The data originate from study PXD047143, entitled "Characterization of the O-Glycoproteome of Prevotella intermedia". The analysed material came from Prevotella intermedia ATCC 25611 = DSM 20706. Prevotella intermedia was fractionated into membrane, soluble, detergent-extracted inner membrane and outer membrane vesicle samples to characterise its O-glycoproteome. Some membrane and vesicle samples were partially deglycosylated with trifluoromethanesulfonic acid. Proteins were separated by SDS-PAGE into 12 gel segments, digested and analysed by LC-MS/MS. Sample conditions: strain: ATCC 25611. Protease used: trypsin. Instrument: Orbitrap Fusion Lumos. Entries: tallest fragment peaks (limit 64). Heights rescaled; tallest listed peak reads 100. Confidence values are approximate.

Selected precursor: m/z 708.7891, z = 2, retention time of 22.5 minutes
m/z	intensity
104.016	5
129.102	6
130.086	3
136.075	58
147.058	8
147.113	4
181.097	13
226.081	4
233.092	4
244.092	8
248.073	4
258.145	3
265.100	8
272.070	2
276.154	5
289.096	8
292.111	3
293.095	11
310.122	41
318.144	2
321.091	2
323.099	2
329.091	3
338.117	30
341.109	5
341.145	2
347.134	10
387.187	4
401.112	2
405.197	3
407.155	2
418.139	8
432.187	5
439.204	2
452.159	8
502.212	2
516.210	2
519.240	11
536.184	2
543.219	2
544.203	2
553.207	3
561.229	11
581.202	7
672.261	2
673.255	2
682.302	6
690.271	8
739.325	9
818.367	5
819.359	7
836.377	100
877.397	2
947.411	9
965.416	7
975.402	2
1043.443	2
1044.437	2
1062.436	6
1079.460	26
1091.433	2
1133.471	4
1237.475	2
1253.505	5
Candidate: YC(pam)NEPGYNEEK 90%
PTMs: propionamide on C2
Molecular formula: C60H85N15O23S
Theoretical neutral mass: 1415.5663 Da
Matched intensity: 78%
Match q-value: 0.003
Observed mass: 1415.564 Da
Stretches of unproven order: none
Peak identities:
129.102  y1-H2O
130.086  y1-NH3
136.075  imm. Y
147.113  y1
226.081  internal NE-H2O
244.092  internal NE
258.145  y2-H2O
276.154  y2
289.096  internal C(pam)N
310.122  a2
318.144  internal PGY
338.117  b2
341.145  internal NEP
387.187  y3-H2O
405.197  y3
407.155  internal YNE
418.139  internal C(pam)NE
432.187  internal PGYN
452.159  b3
502.212  y4-NH3
519.240  y4
553.207  a4
561.229  internal PGYNE
581.202  b4
682.302  y5
690.271  internal PGYNEE
739.325  y6
818.367  y7-H2O
836.377  y7
947.411  y8-H2O
965.416  y8
1062.436  y9-NH3
1079.460  y9
1253.505  y10